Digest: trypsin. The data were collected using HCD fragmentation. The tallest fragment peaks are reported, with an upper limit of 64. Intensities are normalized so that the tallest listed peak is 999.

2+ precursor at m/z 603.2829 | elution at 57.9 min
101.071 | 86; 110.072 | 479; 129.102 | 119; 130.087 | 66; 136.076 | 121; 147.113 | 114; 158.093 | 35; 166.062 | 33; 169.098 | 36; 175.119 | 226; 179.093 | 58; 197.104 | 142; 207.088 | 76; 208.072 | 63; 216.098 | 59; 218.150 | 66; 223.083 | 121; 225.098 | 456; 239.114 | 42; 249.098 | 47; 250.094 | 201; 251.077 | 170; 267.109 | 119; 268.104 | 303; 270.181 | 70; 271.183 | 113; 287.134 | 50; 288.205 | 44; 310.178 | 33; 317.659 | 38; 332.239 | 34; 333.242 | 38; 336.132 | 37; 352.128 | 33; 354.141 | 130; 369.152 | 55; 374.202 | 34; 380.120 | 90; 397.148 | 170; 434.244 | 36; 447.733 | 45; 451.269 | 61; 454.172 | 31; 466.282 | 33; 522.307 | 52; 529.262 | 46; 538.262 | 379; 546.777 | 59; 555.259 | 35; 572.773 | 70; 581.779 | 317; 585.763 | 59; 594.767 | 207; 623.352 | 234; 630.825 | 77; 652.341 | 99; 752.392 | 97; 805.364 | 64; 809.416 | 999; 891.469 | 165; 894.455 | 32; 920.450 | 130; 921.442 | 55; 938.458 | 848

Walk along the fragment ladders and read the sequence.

A precursor at m/z 603.2829 with charge 2+ means a neutral mass of 1204.551 Da.

Reading the y ions from the C-terminus, with water plus a proton (19.018) as the start:
y1 175.119: +156.101 = R
y2 288.205: +113.086 = L/I
y3 451.269: +163.064 = Y
y4 522.307: +71.038 = A
y5 623.352: +101.045 = T
y6 752.392: +129.040 = E
y7 809.416: +57.024 = G
y8 938.458: +129.042 = E
MH+ - last y ion: 267.10 = a gap that this step does not resolve

b series | from N-terminus | start H+ (1.007):
b ion 268.104: +267.097 = a gap that this step does not resolve
b ion 397.148: +129.044 = E
b ion 454.172: +57.024 = G

These singly charged ions give only part of the sequence: <gap 267.097>EGETAYLR. L stands for leucine or isoleucine, which have the same mass.

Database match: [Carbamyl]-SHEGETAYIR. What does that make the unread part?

[Carbamyl]-SH accounts for the 267.097 gap (calc. 267.097).
The peptide's calculated mass is 1204.547 Da.

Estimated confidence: firm
Interpreted peaks: 110.072 is immonium H, 136.076 is immonium Y, 158.093 is y1-NH3+, 175.119 is y1+, 239.114 is int HE-CO, 249.098 is int HE-H2O, 250.094 is b2-H2O+, 267.109 is int HE, 268.104 is b2+, 288.205 is y2+, 369.152 is a3+, 397.148 is b3+, 434.244 is y3-NH3+, 451.269 is y3+, 454.172 is b4+, 522.307 is y4+, 529.262 is y9-H2O++, 538.262 is y9++, 594.767 is precursor-NH3++, 623.352 is y5+, 752.392 is y6+, 809.416 is y7+, 920.450 is y8-H2O+, 938.458 is y8+